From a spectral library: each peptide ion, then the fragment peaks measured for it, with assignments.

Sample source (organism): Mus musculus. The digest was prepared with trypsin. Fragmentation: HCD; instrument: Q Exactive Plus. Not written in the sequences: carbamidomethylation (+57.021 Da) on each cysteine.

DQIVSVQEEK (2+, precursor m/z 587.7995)
x=84.045 y=11 [imm E-H2O]
x=84.081 y=10 [imm K-NH3]
x=86.097 y=29 [imm L/I]
x=88.040 y=9 [a_1]
x=101.071 y=18 [imm Q]
x=129.066 y=7
x=129.102 y=18 [y_1-H2O]
x=130.086 y=7 [y_1-NH3]
x=133.061 y=46
x=136.075 y=7
x=147.112 y=15 [y_1]
x=175.119 y=22
x=185.164 y=15 [int IV-CO]
x=187.107 y=17 [int VS]
x=187.143 y=10
x=204.134 y=11
x=213.159 y=13 [int IV]
x=215.139 y=12
x=216.097 y=7 [a_2]
x=226.082 y=10 [b_2-H2O]
x=227.065 y=18 [b_2-NH3]
x=244.092 y=100 [b_2]
x=246.157 y=8
x=260.197 y=10
x=270.180 y=18
x=317.218 y=12
x=318.220 y=13
x=328.181 y=8
x=343.197 y=15
x=357.176 y=23 [b_3]
x=375.194 y=10
x=387.192 y=7
x=533.256 y=12 [y_4]
x=590.251 y=9
x=632.324 y=7 [y_5]
x=716.393 y=10
x=719.355 y=41 [y_6]
x=818.424 y=46 [y_7]
x=833.353 y=13
x=931.508 y=23 [y_8]
Confidence in the match: 99%

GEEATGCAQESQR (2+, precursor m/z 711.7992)
x=102.056 y=9 [imm E]
x=103.935 y=5
x=115.163 y=4
x=133.043 y=4 [imm C(cam)]
x=141.066 y=14
x=159.077 y=31 [a_2]
x=173.092 y=7 [int AT]
x=175.119 y=11 [y_1]
x=187.072 y=67 [b_2]
x=201.087 y=7 [int EA]
x=284.124 y=6
x=288.119 y=4 [a_3]
x=298.104 y=4 [b_3-H2O]
x=303.177 y=5 [y_2]
x=312.120 y=4 [int EEA-H2O]
x=316.115 y=28 [b_3]
x=323.134 y=4
x=330.130 y=3 [int EEA]
x=341.146 y=6
x=359.157 y=3 [a_4]
x=369.141 y=3 [b_4-H2O]
x=387.151 y=8 [b_4]
x=390.211 y=24 [y_3]
x=443.178 y=5
x=488.201 y=5 [b_5]
x=519.253 y=23 [y_4]
x=545.238 y=4 [y_10-H2O^2+]
x=630.292 y=4 [y_5-NH3]
x=647.313 y=26 [y_5]
x=718.350 y=42 [y_6]
x=861.353 y=3 [y_7-NH3]
x=878.380 y=27 [y_7]
x=918.380 y=5 [y_8-NH3]
x=935.402 y=100 [y_8]
x=1018.432 y=4 [y_9-H2O]
x=1019.432 y=4 [y_9-NH3]
x=1036.450 y=71 [y_9]
x=1089.475 y=4 [y_10-H2O]
x=1107.489 y=26 [y_10]
x=1236.536 y=8 [y_11]
Confidence in the match: 99%

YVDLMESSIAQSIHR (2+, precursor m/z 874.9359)
x=129.102 y=7
x=136.076 y=55 [imm Y]
x=175.119 y=26 [y_1]
x=185.128 y=8 [int IA]
x=199.144 y=6
x=199.180 y=6
x=201.123 y=13 [int SI]
x=229.118 y=12 [int DL]
x=230.077 y=5
x=234.145 y=6
x=235.144 y=56 [a_2]
x=261.090 y=9 [int ME]
x=263.139 y=27 [b_2]
x=268.166 y=10
x=286.176 y=7
x=312.178 y=16 [y_2]
x=328.187 y=8 [int VDL]
x=360.157 y=12 [b_3-H2O]
x=378.165 y=100 [b_3]
x=425.261 y=6 [y_3]
x=463.255 y=16 [a_4]
x=489.200 y=8 [int DLME]
x=491.249 y=17 [b_4]
x=502.232 y=7
x=512.293 y=21 [y_4]
x=523.221 y=5
x=546.291 y=6
x=640.352 y=20 [y_5]
x=711.389 y=54 [y_6]
x=824.472 y=23 [y_7]
x=842.430 y=5
x=911.506 y=37 [y_8]
x=998.536 y=79 [y_9]
x=1109.564 y=10 [y_10-H2O]
x=1127.579 y=92 [y_10]
x=1258.619 y=70 [y_11]
x=1298.602 y=9
x=1363.598 y=6
x=1371.700 y=14 [y_12]
x=1486.731 y=34 [y_13]
Confidence in the match: 99%